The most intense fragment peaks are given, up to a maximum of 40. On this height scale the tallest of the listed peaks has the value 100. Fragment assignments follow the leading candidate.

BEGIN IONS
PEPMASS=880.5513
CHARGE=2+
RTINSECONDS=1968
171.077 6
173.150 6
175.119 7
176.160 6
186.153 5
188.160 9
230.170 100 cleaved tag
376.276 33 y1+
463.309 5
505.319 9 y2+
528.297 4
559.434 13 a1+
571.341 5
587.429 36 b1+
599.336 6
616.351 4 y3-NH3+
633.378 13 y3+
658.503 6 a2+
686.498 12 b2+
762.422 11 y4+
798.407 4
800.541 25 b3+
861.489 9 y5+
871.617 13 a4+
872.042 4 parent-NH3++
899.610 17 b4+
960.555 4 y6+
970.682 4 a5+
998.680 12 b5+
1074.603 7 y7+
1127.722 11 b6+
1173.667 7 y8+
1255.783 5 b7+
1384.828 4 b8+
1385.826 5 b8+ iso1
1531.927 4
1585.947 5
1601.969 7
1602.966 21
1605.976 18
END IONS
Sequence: [+229.1629]-K[+229.1629]VNVVEQEK[+229.1629], probability 99%
Mods: a TMT 6/10/11-plex tag on the N-terminus, a TMT 6/10/11-plex tag on K1 and a TMT 6/10/11-plex tag on K9 | Bond coverage: 8 of 8 | Neutral mass: 1759.088 Da

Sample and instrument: Species of origin: Mus musculus. The proteins were cleaved with trypsin. Which instrument? Q Exactive HF.